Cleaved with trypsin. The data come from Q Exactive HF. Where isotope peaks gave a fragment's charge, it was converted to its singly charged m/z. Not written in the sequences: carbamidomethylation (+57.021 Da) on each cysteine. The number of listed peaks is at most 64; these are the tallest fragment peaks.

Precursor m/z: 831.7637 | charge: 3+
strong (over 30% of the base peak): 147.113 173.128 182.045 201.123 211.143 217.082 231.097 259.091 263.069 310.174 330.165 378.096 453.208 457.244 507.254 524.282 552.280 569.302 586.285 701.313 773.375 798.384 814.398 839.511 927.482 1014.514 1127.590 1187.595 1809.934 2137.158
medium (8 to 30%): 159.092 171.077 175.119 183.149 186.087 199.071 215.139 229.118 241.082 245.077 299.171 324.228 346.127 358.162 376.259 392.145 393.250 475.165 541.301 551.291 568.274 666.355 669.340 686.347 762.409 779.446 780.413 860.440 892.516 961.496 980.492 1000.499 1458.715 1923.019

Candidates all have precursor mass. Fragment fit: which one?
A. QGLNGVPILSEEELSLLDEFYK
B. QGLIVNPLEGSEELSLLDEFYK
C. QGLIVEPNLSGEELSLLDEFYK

Option A, QGLNGVPILSEEELSLLDEFYK. Matched b and y ions per candidate: 15 for A, 11 for B and 11 for C.

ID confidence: 0.99
Assigned peaks: y(1) (147.113); int(LS-CO) (173.128); int(PI-CO) (183.149); b(2) (186.087); int(SE-H2O) (199.071); int(LS) (201.123); int(PI) (211.143); int(SE) (217.082); int(LD) (229.118); int(EE-CO) (231.097); int(EE-H2O) (241.082); int(DE) (245.077); int(EE) (259.091); b(3) (299.171); y(2) (310.174); int(PIL) (324.228); int(LSE) (330.165); int(SEE) (346.127); int(LDE) (358.162); int(DEF) (392.145); b(5)-NH3 (453.208); y(3) (457.244); int(SEEE) (475.165); b(6)-H2O (551.291); b(6)-NH3 (552.280); y(4)-H2O (568.274); b(6) (569.302); y(4) (586.285); b(7) (666.355); int(PILSEE) (669.340); y(5) (701.313); b(8)-NH3 (762.409); b(8) (779.446); y(6) (814.398); b(9) (892.516); y(7) (927.482); y(8) (1014.514); y(9) (1127.590)